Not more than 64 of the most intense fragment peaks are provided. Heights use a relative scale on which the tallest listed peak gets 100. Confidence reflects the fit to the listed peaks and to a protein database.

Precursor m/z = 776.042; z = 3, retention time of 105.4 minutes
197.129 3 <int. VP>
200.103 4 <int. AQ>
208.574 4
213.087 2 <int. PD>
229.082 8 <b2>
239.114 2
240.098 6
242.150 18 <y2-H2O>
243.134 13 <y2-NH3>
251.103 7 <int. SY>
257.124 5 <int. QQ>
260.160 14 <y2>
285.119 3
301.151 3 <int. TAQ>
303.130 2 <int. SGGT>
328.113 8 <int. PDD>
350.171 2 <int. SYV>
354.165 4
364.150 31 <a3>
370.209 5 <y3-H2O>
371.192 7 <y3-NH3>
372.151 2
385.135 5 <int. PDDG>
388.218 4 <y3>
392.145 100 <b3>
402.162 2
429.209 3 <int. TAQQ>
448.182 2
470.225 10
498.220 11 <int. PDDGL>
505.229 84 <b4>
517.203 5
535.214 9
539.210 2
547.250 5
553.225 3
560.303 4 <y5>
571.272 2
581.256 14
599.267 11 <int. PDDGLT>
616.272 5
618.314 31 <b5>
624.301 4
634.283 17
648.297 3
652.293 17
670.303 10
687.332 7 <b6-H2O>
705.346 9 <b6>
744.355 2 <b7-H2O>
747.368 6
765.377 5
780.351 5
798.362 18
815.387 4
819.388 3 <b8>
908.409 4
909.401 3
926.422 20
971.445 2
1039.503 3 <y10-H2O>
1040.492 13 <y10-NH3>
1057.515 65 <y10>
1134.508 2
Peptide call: (+42.01)-ADYLISGGTSYVPDDGLTAQQL
How sure: 0.90
Other possibilities: none
Modified residues: acetylation on the N-terminus; Calculated mass: 2325.1012 Da; Protein match: Inosine-5'-monophosphate dehydrogenase 2 (IMPDH2, P12268); Residues: 2-23; Neutral mass: 2325.104 Da; Order not fixed by the main ion series: A1-D2, T9-V12, P13-L17, T18-A19, Q21-L22

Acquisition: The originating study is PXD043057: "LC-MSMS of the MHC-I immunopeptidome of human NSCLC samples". Taxon: Homo sapiens. Sample details: material: lung tumor tissue; clinical group: non-small cell lung carcinoma; extract: MHC class I immunoprecipitation (W6/32), eluted peptides. These peptides were analyzed without prior protease digestion. Data were collected on orbitrap.